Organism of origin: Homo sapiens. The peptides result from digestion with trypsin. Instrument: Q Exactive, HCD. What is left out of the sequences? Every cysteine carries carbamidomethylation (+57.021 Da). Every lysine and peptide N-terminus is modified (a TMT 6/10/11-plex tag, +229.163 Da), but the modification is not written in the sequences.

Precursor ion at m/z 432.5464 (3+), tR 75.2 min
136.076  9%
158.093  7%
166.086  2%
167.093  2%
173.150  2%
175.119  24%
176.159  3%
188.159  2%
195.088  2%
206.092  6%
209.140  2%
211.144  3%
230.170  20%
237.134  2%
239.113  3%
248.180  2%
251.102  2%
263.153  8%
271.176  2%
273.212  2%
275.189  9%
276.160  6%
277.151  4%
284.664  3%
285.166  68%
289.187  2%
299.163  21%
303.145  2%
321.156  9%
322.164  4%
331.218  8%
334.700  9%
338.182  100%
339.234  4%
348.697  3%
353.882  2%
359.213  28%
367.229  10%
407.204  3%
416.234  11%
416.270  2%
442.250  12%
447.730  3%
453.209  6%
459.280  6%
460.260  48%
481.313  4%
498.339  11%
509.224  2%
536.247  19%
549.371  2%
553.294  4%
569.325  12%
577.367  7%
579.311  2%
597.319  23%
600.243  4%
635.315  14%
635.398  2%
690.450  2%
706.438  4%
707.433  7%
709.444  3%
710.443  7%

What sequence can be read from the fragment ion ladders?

Given a precursor m/z of 432.5464 and a charge of 3+, the neutral mass equals 1294.617 Da.

Take water plus a proton (19.018) as the start and read the y series from the C-terminus:
y1 175.119: +156.101 = R
y2 338.182: +163.063 = Y
y3 453.209: +115.027 = D
y4 600.243: +147.034 = M(+15.99)
Mass difference, last y ion to MH+: 695.38 = an unresolved gap

Start at 1.007 (a proton) and follow the b series from the N-terminus:
b1 359.213: +358.206 = E with the terminal +229.16
b2 460.260: +101.047 = T
b3 597.319: +137.059 = H

From b 597.319, y 600.243 and the neutral mass: 99.07 = V

The matched peptide reads ETHVM[+15.9949]DYR and has a calculated mass of 1294.618 Da.

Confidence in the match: very high
Annotated peaks: 175.119 y1, 338.182 y2, 453.209 y3, 600.243 y4, 359.213 b1, 460.260 b2, 597.319 b3, 299.163 b3^2+, 348.697 b4^2+, 158.093 y1-NH3, 321.156 y2-NH3, 536.247 y4-CH4SO, 635.315 y5-CH4SO, 442.250 b2-H2O, 579.311 b3-H2O, 331.218 a1, 569.325 a3, 209.140 int HV-CO, 237.134 int HV, 239.113 int TH, 136.076 immonium Y, 230.170 whole tag